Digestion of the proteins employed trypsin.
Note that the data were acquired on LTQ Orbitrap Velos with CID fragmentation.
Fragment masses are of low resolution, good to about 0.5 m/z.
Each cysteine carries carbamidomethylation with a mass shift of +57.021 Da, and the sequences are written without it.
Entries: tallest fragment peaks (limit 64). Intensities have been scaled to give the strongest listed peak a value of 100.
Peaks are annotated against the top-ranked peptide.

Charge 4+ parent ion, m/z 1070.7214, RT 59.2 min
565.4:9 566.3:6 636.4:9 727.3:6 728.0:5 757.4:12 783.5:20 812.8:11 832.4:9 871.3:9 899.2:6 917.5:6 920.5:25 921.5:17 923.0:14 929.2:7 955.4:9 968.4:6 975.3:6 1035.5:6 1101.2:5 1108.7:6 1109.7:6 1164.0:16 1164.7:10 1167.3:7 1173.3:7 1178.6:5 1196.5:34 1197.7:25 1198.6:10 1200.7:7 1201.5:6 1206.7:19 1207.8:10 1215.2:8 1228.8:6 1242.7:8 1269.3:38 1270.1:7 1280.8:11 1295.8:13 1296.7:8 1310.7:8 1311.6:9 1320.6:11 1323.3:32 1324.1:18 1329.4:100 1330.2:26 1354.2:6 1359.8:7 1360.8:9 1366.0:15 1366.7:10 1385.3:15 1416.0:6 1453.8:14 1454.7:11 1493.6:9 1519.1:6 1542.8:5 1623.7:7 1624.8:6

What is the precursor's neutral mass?
Subtract 1.00728 from the m/z and multiply the result by 4: 4278.856 Da.

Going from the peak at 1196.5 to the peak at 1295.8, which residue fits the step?
gap=99.3; residue=valine (V); residue mass=99.1

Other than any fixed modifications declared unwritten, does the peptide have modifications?
No, none to report.

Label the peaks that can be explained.
565.4 is y4+, 636.4 is y5+, 783.5 is y6+, 920.5 is y7+, 1196.5 is y9+, 1295.8 is y10+, 1366.7 is y11+, 1453.8 is y12+, 727.3 is y12++, 1108.7 is y19++, 1173.3 is y20++, 1280.8 is y22++, 1329.4 is y23++, 1206.7 is y30+++, 1323.3 is y32+++, 1366.0 is y33+++, 955.4 is b7+, 1623.7 is b12+, 1493.6 is b25++, 1542.8 is b26++, 1178.6 is y9-H2O+, 921.5 is y7+ isotope, 1197.7 is y9+ isotope, 1296.7 is y10+ isotope, 1454.7 is y12+ isotope, 1624.8 is b12+ isotope

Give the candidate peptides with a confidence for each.
GKQYWEYQFQHQPSQEECEGSSLSAVFEHFAMMQR
P(correct): 0.99

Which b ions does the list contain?
b7, b12, b25 and b26.

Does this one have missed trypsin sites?
1 found, after K2.